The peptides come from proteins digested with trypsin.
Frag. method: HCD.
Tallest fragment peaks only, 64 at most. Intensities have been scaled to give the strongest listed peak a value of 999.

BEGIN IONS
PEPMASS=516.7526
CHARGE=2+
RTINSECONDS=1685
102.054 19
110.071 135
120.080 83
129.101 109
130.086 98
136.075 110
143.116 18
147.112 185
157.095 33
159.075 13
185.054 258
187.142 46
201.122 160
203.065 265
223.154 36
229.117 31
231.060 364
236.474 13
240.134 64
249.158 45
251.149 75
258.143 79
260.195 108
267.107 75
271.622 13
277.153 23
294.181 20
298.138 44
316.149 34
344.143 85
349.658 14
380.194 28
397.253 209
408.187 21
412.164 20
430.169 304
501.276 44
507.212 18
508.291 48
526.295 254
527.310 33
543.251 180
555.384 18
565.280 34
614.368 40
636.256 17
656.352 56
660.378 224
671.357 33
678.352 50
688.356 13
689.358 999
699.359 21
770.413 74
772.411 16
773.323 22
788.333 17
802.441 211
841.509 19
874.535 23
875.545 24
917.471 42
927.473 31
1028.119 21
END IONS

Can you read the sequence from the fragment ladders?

The precursor has m/z 516.7526 and charge 2+, which gives a neutral mass of 1031.491 Da.

For the y series, read from the C-terminus and start from water plus a proton (19.018):
y1 147.112: +128.094 = K
y2 260.195: +113.083 = L/I
y3 397.253: +137.058 = H
y4 526.295: +129.042 = E
y5 689.358: +163.063 = Y
y6 802.441: +113.083 = L/I
y7 917.471: +115.030 = D
What remains between the final y ion and the whole peptide (MH+)? 115.03 = D

b series (read from the N-terminus; start 1.007, a proton):
b2 231.060: +230.053 = perhaps D + D
b3 344.143: +113.083 = L/I

Record: peptide DDIYEHIK, matched; mass 1031.492 Da, calculated. These steps cannot tell L from I.

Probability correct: 99%
Interpreted peaks:
- 689.358: y5
- 231.060: b2
- 430.169: YEH internal
- 203.065: a2
- 526.295: y4
- 802.441: y6
- 397.253: y3
- 147.112: y1
- 543.251: IYEH internal
- 201.122: DI-CO internal
- 110.071: immonium H
- 136.075: immonium Y
- 129.101: y1-H2O
- 260.195: y2
- 130.086: y1-NH3
- 344.143: b3
- 251.149: HI internal
- 267.107: EH internal
- 249.158: IY-CO internal
- 917.471: y7
- 223.154: HI-CO internal
- 316.149: a3
- 229.117: DI internal
- 380.194: EHI internal
- 277.153: IY internal
- 102.054: immonium E